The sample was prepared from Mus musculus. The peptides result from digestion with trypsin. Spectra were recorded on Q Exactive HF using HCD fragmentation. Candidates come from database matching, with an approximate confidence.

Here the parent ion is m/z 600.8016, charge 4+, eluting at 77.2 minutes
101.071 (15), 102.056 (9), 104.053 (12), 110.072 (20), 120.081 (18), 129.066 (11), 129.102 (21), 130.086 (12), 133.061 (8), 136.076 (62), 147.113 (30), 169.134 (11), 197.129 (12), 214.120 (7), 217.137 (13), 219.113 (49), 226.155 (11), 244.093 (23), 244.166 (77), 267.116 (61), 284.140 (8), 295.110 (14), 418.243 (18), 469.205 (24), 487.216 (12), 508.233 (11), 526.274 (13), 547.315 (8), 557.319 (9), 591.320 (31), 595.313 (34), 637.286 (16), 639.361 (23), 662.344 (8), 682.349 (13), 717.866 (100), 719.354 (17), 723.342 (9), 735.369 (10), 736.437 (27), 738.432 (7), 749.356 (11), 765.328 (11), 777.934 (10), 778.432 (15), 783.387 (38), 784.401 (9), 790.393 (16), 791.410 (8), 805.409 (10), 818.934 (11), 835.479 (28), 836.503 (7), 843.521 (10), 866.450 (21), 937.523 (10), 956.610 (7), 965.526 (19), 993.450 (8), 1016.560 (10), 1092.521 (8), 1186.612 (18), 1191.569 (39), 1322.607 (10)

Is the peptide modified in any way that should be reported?
No, none to report.

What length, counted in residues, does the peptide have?
The peptide has 21 residues.

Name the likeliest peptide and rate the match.
RFTCEQALQHPWIAGDTALDK
Assignment confidence: 99%
Alternatives: none in contention

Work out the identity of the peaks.
y1+ +K (147.113) | y5+ (547.315) | y6+ +D (662.344) | y7+ +G (719.354) | y8+ +A (790.393) | y11+ +PWI (1186.612) | b4+ (508.233) | b5+ +E (637.286) | b6+ +Q (765.328) | b12++ (749.356) | y1-H2O+ (129.102) | y1-NH3+ (130.086) | y13-NH3++ (717.866) | AGD internal (244.093) | imm Q (101.071) | imm E (102.056) | imm H (110.072) | imm F (120.081)

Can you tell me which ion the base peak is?
The peak at m/z 717.866 is the ion y13-NH3++, which here means the last 13 residues (QHPWIAGDTALDK), charge 2+ after loss of ammonia.

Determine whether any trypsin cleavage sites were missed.
1: after R1.